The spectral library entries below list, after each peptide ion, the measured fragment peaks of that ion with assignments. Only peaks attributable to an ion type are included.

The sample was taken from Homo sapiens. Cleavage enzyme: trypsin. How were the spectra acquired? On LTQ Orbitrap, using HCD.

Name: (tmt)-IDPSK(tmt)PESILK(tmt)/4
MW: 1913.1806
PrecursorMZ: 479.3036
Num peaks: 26
173.129 8 internal SI-CO
199.108 19 internal PE-CO
201.124 3 internal SI
227.103 22 internal PE
230.171 100 cleaved tag
296.124 16 internal PES-H2O
314.135 11 internal PES
315.260 10 a1
343.254 16 b1
376.276 87 y1
455.319 3 internal K(tmt)P
458.282 71 b2
489.360 82 y2
491.310 8 b5-H2O++
500.316 95 b5++
524.339 3 internal PSK(tmt)-H2O
542.351 8 internal PSK(tmt)
555.332 4 b3
602.444 7 y3
613.364 22 b7++
642.369 5 b4
647.875 13 b8-H2O++
656.880 15 b8++
689.476 15 y4
818.516 4 y5
915.569 3 y6
Match confidence: confident

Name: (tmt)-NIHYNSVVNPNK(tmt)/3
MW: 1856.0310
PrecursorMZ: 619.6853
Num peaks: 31
110.071 76 H immonium
136.076 64 Y immonium
184.108 5 internal NP-CO
202.082 5 internal NS
212.103 6 internal NP
230.170 97 cleaved tag
278.114 9 internal YN
294.190 15 y3++
297.682 87 b3++
344.213 29 b1
376.276 52 y1
379.214 45 b4++
429.302 25 a2
436.235 77 b5++
457.298 88 b2
470.746 100 b6-H2O++
473.292 7 y2-NH3
479.751 52 b6++
490.320 32 y2
520.281 8 b7-H2O++
566.361 18 a3
569.360 7 y3-H2O
587.372 98 y3
594.356 95 b3
684.387 12 y4-NH3
701.414 34 y4
757.418 13 b4
800.486 13 y5
871.463 8 b5
940.489 5 b6-H2O
958.497 8 b6
Match confidence: confident

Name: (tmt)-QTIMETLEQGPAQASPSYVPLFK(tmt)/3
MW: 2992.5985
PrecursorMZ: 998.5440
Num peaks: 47
136.076 7 Y immonium
141.102 5 internal PA-CO
155.082 10 internal GP
157.097 3 internal SP-CO
167.082 4 internal SP-H2O
169.097 7 internal PA
183.149 5 internal PL-CO
185.092 8 internal SP
200.103 5 internal AQ
211.144 3 internal PL
215.139 3 internal TI
226.119 8 internal GPA
230.170 18 cleaved tag
297.156 16 internal PAQ
330.145 8 internal PSY-H2O
348.156 11 internal PSY
354.177 7 internal QGPA
358.230 9 b1
368.193 2 internal PAQA
376.276 18 y1
447.224 4 internal PSYV
459.277 11 b2
523.345 21 y2
544.366 4 a3
554.350 2 b3-H2O
572.361 22 b3
636.429 6 y3
703.402 18 b4
733.481 100 y4
804.448 4 a5
832.444 27 b5
832.550 10 y5
905.497 3 a6
915.481 12 b6-H2O
933.492 31 b6
995.614 4 y6
1018.582 3 a7
1028.567 8 b7-H2O
1046.577 15 b7
1082.647 3 y7
1175.620 22 b8
1179.698 17 y8
1266.731 6 y9
1303.677 11 b9
1337.765 3 y10
1342.692 2 b10-H2O
1360.699 10 b10
Match confidence: confident